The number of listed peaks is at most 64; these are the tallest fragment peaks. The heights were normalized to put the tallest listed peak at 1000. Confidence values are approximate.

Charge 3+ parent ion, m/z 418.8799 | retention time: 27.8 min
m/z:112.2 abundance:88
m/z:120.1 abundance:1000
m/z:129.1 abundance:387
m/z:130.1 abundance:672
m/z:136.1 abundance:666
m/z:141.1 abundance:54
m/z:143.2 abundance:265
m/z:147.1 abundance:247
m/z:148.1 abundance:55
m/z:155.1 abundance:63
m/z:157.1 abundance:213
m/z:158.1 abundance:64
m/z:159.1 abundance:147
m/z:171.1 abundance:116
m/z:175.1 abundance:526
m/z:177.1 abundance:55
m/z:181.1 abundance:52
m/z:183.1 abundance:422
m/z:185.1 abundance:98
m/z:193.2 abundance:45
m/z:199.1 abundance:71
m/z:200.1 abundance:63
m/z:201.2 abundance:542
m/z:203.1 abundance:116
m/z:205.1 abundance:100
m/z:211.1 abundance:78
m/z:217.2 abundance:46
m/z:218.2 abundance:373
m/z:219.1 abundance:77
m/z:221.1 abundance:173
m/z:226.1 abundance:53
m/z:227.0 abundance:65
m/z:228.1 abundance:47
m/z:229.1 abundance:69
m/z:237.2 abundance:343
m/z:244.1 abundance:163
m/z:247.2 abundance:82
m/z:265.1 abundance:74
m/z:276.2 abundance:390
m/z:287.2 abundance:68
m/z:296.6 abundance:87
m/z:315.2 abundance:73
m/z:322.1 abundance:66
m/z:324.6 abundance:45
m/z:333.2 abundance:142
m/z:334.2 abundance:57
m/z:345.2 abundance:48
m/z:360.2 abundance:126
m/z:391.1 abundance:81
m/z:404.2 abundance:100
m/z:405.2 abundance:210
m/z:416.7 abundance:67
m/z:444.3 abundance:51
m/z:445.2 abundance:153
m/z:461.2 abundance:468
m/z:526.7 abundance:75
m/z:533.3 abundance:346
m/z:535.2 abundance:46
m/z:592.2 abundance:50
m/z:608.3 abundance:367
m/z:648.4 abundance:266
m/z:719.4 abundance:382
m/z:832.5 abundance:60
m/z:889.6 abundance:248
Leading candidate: TTYGLADKETR (0.99)
Calculated monoisotopic mass: 1253.6252 Da
Explained intensity: 33%
Observed mass: 1253.618 Da
Residues whose order the peaks leave open: G4-L5
Matched peaks: y1 +R at 175.1, y2 +T at 276.2, y3 +E at 405.2, y4 +K at 533.3, y5 +D at 648.4, y5²⁺ at 324.6, y6 +A at 719.4, y6²⁺ at 360.2, y8 +GL at 889.6, y8²⁺ at 445.2, y9²⁺ +Y at 526.7, b2 +TT at 203.1, y1-H2O at 157.1, b2-H2O at 185.1, Imm-Y at 136.1

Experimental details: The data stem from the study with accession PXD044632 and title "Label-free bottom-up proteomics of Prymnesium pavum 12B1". Sample organism: Prymnesium parvum. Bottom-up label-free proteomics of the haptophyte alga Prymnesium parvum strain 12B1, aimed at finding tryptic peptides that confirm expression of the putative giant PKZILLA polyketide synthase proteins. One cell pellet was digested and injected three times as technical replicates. Sample conditions: strain: 12B1; material: lyophilized cell pellet; extract: tryptic peptides (urea/SDS lysate). enzyme=trypsin. Spectra from Orbitrap Fusion, fragmentation method HCD. Fragment masses are of low resolution, good to about 0.5 m/z.